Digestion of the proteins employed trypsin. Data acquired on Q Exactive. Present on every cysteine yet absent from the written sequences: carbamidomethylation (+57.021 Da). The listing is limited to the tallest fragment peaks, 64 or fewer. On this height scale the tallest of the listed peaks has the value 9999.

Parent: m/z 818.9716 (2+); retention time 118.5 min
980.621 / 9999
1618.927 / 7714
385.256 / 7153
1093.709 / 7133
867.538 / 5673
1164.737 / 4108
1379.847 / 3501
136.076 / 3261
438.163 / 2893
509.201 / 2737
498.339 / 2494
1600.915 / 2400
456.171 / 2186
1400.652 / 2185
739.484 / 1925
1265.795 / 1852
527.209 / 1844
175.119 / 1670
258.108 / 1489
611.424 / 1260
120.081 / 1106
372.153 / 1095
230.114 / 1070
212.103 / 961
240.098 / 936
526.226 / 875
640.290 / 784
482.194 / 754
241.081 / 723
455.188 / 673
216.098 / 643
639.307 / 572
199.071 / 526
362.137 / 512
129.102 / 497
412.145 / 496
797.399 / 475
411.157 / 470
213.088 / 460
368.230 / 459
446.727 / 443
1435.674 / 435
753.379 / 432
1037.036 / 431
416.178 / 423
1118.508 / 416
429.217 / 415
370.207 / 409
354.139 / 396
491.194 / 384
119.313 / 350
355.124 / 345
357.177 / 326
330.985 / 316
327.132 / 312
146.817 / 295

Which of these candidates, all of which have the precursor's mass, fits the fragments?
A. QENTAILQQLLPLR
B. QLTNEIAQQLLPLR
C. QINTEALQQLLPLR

Choice A (QENTAILQQLLPLR).

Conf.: 0.99
Identified fragments:
175.119 → y1
216.098 → int(NT)
230.114 → a2
240.098 → b2-H2O
241.081 → b2-NH3
258.108 → b2
354.139 → b3-H2O
355.124 → b3-NH3
368.230 → y3-NH3
370.207 → int(LQQ)
372.153 → b3
385.256 → y3
416.178 → int(ENTA)
455.188 → b4-H2O
456.171 → b4-NH3
498.339 → y4
526.226 → b5-H2O
527.209 → b5-NH3
611.424 → y5
639.307 → b6-H2O
640.290 → b6-NH3
739.484 → y6
753.379 → b7-NH3
867.538 → y7
980.621 → y8
1093.709 → y9
1164.737 → y10
1265.795 → y11
1379.847 → y12